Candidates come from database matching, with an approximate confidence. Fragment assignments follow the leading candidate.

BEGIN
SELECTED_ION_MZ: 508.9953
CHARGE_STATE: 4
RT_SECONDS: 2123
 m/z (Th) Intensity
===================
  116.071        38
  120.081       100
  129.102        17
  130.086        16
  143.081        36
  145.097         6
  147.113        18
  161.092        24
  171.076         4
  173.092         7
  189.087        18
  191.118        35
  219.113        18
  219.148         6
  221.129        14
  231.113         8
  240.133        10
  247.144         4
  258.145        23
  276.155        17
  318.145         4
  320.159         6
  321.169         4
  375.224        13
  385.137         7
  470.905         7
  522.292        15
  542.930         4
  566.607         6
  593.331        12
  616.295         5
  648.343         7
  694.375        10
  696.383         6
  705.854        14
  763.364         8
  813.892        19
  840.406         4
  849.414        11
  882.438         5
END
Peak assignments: 120.081 [immonium F], 129.102 [y1-H2O], 130.086 [y1-NH3], 145.097 [internal AT-CO], 147.113 [y1], 161.092 [a2], 171.076 [b2-H2O], 173.092 [internal AT], 189.087 [b2], 191.118 [internal FA-CO], 219.113 [internal FA], 219.148 [internal FV-CO], 247.144 [internal FV], 258.145 [y2-H2O], 276.155 [y2], 318.145 [b3-H2O], 320.159 [internal TFA], 375.224 [y3], 470.905 [y12³⁺], 522.292 [y4], 542.930 [y14³⁺], 566.607 [y15³⁺], 593.331 [y5], 648.343 [y11²⁺], 694.375 [y6], 705.854 [y12²⁺], 763.364 [y13²⁺], 813.892 [y14²⁺], 840.406 [y15-H2O²⁺], 849.414 [y15²⁺], 882.438 [y8]
Rank 1: STFATDDRKEGMTAFVEK [99%]
Modifications: none
Molecular formula: C87H137N23O31S
Error: -2.5 ppm
Explained intensity: 78%
Cleavages seen: 13 of 17
Protein match: Enoyl-CoA hydratase, mitochondrial (ECHS1, P30084)
Order taken from the database: S1-T2, R8-E10, G11-M12

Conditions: The origin of the sample is Homo sapiens. Fragmentation mode: HCD.